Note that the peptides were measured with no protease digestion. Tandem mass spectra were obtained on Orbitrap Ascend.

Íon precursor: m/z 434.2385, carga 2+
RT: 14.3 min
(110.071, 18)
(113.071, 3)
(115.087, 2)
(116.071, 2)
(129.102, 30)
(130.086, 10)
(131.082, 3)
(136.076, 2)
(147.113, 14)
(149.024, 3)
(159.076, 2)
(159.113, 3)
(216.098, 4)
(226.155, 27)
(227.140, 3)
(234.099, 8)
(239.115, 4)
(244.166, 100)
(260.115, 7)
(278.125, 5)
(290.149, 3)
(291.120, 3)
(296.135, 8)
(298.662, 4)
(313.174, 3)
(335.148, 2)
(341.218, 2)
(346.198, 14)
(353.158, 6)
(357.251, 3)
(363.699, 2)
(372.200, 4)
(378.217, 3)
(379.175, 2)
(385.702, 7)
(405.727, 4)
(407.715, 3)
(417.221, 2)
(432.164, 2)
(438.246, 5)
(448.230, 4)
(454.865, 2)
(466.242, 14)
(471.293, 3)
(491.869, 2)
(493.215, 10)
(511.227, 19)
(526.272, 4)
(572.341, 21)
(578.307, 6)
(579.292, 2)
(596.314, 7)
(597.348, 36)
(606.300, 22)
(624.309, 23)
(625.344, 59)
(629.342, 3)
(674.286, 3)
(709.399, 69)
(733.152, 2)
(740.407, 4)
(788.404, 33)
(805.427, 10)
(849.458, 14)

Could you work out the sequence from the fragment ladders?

The neutral mass is 866.462 Da for the 2+ precursor at m/z 434.2385.

y series, read from the C-terminus, starting from water plus a proton (19.018):
y1 147.113: +128.095 = K
y2 244.166: +97.053 = P
y3 357.251: +113.085 = L/I
y4 471.293: +114.042 = N
y5 572.341: +101.048 = T
y6 709.399: +137.058 = H
Gap from the last y ion to MH+: 158.07 = a gap consistent with A + S, or G + T

Start at 1.007 (a proton) and follow the b series from the N-terminus:
b2 159.076: +158.069 = a gap consistent with A + S, or G + T
b3 296.135: +137.059 = H
b5 511.227: +215.092 = a gap consistent with N + T, or Q + S
b6 624.309: +113.082 = L/I
Mass difference, last b ion to MH+ minus H2O: 225.15 = a gap consistent with K + P

Together the steps give <158.069>HTNLPK, with each open stretch written as its mass. Mass does not tell L from I, so L stands for either.

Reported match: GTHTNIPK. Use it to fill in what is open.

- GT: calculated 158.069, observed 158.069
Its calculated mass is 866.461 Da, and the precursor gives 866.462.

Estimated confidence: confident
Fragment assignments:
m/z 110.071: Imm-H
m/z 129.102: y1-H2O
m/z 130.086: y1-NH3
m/z 131.082: a2
m/z 147.113: y1
m/z 159.076: b2
m/z 216.098: int(TN)
m/z 226.155: y2-H2O
m/z 227.140: y2-NH3
m/z 239.115: int(TH)
m/z 244.166: y2
m/z 278.125: b3-H2O
m/z 296.135: b3
m/z 335.148: int(HTN-H2O)
m/z 346.198: y6-H2O^2+
m/z 353.158: int(HTN)
m/z 357.251: y3
m/z 379.175: b4-H2O
m/z 405.727: y7^2+
m/z 466.242: int(HTNI)
m/z 471.293: y4
m/z 493.215: b5-H2O
m/z 511.227: b5
m/z 572.341: y5
m/z 596.314: a6
m/z 606.300: b6-H2O
m/z 624.309: b6
m/z 709.399: y6